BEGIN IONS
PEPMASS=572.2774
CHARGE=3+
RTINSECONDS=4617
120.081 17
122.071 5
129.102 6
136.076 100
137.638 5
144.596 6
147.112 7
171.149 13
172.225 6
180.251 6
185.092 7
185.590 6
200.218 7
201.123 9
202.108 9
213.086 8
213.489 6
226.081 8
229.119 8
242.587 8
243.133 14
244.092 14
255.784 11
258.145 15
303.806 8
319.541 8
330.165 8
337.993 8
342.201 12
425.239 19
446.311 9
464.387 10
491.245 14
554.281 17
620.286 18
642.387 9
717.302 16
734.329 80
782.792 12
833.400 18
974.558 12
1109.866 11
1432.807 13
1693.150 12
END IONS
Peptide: ETVLEFYVNESEQK 90%
Modified residues: none
Molecular formula: C76H115N17O28
Calculated mass: 1713.8097 Da
Explained intensity: 65%
Source protein: NYN domain-containing protein (THSYN_27910, A0A2K8UFL8)
Order taken from the database: E1-V3, L4-Y7, S11-Q13
Peak annotations:
y1 147.112
y4 491.245
y5 620.286
y6 734.329
y7 833.400
b3 330.165
y1-H2O 129.102
y2-NH3 258.145
y6-NH3 717.302
b2-H2O 213.086
b4-H2O 425.239
b5-H2O 554.281
internal TV 201.123
internal NE-H2O 226.081
internal LE 243.133
internal NE 244.092
internal VLE 342.201
imm. F 120.081
imm. Y 136.076

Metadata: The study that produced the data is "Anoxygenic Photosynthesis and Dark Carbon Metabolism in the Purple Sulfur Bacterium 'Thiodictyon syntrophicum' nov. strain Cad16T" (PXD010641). Organism: Candidatus Thiodictyon syntrophicum str. Cad16. Purple sulfur bacterium str. Cad16T cultures were incubated in dialysis bags in the Lake Cadagno chemocline for three months. Samples were taken during day (light) and night (dark) to compare the proteome by label-free quantitative proteomics. Experimental condition: strain: Cad16T; genome: GCA_002813775.1; material: cells from in situ dialysis bag culture; medium: autotrophic Pfennig's medium II; setting: Lake Cadagno chemocline, in situ. Digestion: trypsin. Mass spectrometer Q Exactive, fragmentation HCD.